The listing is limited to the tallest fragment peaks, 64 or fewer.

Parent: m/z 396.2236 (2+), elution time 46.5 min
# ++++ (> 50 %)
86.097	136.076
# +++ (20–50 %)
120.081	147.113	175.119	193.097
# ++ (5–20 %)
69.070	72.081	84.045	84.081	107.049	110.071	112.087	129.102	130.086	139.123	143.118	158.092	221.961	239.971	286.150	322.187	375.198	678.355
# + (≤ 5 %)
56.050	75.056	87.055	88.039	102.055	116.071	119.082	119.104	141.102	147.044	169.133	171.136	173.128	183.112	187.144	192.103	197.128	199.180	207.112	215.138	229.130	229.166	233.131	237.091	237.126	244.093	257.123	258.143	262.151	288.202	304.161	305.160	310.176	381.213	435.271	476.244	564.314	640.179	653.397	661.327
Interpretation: NLFQAAK [0.70]
Precursor neutral mass: 790.433 Da
Ions assigned: 84.045 is imm(Q-NH3) | 84.081 is imm(K-NH3) | 86.097 is imm(L/I) | 87.055 is a1 | 120.081 is imm(F) | 129.102 is y1-H2O | 130.086 is y1-NH3 | 147.113 is y1 | 375.198 is b3 | 564.314 is y5

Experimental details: Species: Schistosoma mansoni. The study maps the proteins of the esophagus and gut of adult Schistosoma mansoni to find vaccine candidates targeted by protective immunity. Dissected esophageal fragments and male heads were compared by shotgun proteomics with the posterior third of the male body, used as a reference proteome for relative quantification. Digestion protease: trypsin.